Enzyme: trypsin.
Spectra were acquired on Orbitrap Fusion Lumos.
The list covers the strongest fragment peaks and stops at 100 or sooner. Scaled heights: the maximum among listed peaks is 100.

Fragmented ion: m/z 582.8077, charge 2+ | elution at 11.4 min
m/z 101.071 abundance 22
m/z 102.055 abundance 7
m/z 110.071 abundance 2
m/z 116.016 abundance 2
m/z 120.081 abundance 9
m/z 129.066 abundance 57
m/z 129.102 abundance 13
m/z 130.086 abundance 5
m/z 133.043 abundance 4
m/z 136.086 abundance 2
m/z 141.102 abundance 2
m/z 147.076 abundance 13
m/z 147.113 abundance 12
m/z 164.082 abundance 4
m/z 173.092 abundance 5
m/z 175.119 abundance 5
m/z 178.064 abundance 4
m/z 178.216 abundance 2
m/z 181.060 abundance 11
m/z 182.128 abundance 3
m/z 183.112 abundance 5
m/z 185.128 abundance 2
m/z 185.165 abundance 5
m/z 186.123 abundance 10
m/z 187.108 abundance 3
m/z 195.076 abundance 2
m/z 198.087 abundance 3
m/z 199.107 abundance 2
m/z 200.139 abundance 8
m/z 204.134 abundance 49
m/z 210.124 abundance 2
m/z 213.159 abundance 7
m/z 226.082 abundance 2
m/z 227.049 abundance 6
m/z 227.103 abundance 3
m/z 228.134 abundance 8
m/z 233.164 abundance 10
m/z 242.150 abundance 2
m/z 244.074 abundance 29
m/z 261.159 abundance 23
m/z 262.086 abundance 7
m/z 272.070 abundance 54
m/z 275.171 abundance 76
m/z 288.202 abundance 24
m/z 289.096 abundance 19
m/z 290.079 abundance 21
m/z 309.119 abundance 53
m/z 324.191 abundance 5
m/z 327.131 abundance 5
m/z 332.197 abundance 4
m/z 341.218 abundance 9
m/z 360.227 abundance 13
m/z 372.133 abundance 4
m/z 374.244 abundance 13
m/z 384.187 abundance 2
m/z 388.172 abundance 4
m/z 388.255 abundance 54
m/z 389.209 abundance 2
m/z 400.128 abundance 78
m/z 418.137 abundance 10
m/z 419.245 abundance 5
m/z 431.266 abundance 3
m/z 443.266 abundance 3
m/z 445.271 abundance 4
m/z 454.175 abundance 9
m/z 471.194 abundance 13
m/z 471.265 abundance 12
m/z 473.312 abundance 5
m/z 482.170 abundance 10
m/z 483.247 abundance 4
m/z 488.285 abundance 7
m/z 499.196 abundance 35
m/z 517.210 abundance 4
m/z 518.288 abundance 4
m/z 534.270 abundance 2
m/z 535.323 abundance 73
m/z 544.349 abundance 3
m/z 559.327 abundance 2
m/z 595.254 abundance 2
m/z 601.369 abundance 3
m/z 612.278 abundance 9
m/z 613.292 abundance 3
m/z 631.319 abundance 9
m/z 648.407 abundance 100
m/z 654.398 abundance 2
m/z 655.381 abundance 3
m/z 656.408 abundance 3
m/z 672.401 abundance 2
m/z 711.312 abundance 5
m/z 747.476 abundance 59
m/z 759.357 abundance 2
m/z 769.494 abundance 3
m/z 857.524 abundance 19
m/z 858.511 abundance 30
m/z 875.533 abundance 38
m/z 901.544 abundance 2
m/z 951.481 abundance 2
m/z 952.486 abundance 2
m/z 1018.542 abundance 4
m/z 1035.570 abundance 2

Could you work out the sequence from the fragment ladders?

Precursor m/z 582.8077, charge 2+, neutral mass 1163.601 Da.

With water plus a proton (19.018) as the starting point, the y ladder from the C-terminus reads:
y1 147.113: +128.095 = K
y2 204.134: +57.021 = G
y3 275.171: +71.037 = A
y4 388.255: +113.084 = L/I
y5 535.323: +147.068 = F
y6 648.407: +113.084 = L/I
y7 747.476: +99.069 = V
y8 875.533: +128.057 = Q
y9 1035.570: +160.037 = C(+57.02)
Last y ion to whole peptide (MH+): 129.04 = E

Series: b; read from: N-terminus; start: a proton (1.007):
b2 290.079: +289.072 = a gap that could be C(+57.02) + E
b3 418.137: +128.058 = Q
b4 517.210: +99.073 = V

With a calculated mass of 1163.601 Da, EC(cam)QVLFLAGK is the matched peptide. The masses do not tell L from I, so that choice is not read from the ladders.

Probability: 99%
Peak annotations:
147.113 y1
204.134 y2
275.171 y3
388.255 y4
535.323 y5
648.407 y6
747.476 y7
374.244 y7^2
875.533 y8
1035.570 y9
518.288 y9^2
290.079 b2
418.137 b3
517.210 b4
129.102 y1-18
130.086 y1-17
186.123 y2-18
187.108 y2-17
858.511 y8-17
1018.542 y9-17
272.070 b2-18
400.128 b3-18
499.196 b4-18
612.278 b5-18
102.055 a1
262.086 a2
129.066 internal AG
185.128 internal LA
185.165 internal VL-28
200.139 internal QV-28
213.159 internal VL
228.134 internal QV
233.164 internal LF-28
242.150 internal LAG
261.159 internal LF
289.096 internal C(cam)Q
332.197 internal FLA
341.218 internal QVL
360.227 internal VLF
473.312 internal VLFL
488.285 internal QVLF
101.071 Q immonium
120.081 F immonium
133.043 C(cam) immonium